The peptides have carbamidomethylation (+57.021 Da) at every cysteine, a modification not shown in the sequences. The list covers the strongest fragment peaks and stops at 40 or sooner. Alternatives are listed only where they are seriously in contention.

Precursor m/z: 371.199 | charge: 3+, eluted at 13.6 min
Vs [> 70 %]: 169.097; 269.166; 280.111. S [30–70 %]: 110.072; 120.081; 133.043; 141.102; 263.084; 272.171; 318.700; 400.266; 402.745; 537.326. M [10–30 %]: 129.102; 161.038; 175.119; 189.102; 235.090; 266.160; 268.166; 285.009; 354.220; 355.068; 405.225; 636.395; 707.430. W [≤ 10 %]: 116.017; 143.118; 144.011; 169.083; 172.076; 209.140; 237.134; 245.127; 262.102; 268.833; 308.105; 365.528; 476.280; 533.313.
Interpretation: CFPAVHKPR (near certain, 99%)
Source protein: ferroxidase (cp, A0A1S3KL83) | Position in protein: 401-409 | Taxon: Salmo salar | Measured neutral mass: 1110.575 Da | Stretches of unproven order: none
Explained peaks: 175.119 [y1 +R] | 272.171 [y2 +P] | 400.266 [y3 +K] | 537.326 [y4 +H] | 269.166 [y4 2+] | 636.395 [y5 +V] | 318.700 [y5 2+] | 707.430 [y6 +A] | 354.220 [y6 2+] | 402.745 [y7 2+ +P] | 268.833 [y7 3+] | 476.280 [y8 2+ +F] | 308.105 [b2 +CF] | 133.043 [a1] | 280.111 [a2] | 141.102 [int(PA-CO)] | 169.097 [int(PA)] | 209.140 [int(VH-CO)] | 237.134 [int(VH)] | 245.127 [int(FP)] | 266.160 [int(HK)] | 268.166 [int(PAV)] | 405.225 [int(PAVH)] | 110.072 [Imm-H] | 120.081 [Imm-F]

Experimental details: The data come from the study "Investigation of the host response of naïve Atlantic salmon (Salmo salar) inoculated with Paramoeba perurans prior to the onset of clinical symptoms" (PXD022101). The sample is from Salmo salar. Recorded for this sample: material: blood serum. The digest was prepared with trypsin. Measured on Q Exactive (HCD).